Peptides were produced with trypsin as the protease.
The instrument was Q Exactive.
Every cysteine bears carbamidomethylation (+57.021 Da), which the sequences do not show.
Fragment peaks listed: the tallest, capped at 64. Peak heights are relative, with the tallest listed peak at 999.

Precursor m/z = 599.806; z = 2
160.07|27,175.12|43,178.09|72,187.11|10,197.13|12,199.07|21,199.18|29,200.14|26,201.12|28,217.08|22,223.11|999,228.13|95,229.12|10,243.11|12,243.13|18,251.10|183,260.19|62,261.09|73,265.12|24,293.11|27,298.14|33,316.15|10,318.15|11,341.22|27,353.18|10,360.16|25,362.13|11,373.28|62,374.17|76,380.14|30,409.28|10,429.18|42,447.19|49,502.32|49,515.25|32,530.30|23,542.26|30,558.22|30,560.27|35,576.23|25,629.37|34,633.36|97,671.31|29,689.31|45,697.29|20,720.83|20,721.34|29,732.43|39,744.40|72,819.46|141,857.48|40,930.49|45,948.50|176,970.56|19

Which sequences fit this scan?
{"SYESVMELIK": "99%"}

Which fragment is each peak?
223.11: a2; 251.10: b2; 948.50: y8; 819.46: y7; 633.36: y5; 374.17: internal-MEL; 261.09: internal-ME; 260.19: y2; 373.28: y3; 502.32: y4; 447.19: internal-ESVM; 930.49: y8-H2O; 732.43: y6; 298.14: internal-ESV-H2O; 380.14: b3; 293.11: internal-YE; 360.16: internal-VME; 265.12: internal-YE-CO; 217.08: internal-ES; 199.07: internal-ES-H2O; 697.29: b6; 243.13: internal-EL; 362.13: b3-H2O; 318.15: internal-SVM; 316.15: internal-ESV; 187.11: internal-SV